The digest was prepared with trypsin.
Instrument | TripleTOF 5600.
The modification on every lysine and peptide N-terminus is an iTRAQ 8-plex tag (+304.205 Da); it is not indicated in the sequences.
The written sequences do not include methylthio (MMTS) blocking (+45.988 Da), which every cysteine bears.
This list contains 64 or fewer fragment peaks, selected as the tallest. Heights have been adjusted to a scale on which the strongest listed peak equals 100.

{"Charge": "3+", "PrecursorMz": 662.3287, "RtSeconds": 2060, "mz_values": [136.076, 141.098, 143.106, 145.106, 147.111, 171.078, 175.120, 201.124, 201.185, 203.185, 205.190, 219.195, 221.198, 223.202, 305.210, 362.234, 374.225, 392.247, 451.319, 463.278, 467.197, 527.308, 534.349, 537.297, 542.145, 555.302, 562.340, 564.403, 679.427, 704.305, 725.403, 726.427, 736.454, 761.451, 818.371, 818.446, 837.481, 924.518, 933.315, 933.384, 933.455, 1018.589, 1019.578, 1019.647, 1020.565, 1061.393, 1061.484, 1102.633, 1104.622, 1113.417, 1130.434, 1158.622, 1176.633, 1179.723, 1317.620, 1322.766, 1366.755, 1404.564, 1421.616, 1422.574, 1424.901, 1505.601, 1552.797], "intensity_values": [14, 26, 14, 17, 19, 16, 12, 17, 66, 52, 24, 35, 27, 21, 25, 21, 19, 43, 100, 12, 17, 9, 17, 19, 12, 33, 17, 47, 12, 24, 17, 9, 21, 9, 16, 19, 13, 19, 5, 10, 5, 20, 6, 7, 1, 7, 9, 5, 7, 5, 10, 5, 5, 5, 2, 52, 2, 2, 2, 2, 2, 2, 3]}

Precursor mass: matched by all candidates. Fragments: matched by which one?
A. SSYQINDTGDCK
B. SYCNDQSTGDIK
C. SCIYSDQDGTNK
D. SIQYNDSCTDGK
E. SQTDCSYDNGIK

Pick B, SYCNDQSTGDIK. How many b and y ions does each candidate match? 2 for A, 9 for B, 2 for C, 2 for D and 3 for E.

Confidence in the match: 0.90
Fragment assignments:
y1 451.319
y2 564.403
y3 679.427
y4 736.454
y6 924.518
b1 392.247
b2 555.302
b3 704.305
b5 933.384
b2-H2O 537.297
b7-H2O 1130.434
a2 527.308
imm. Y 136.076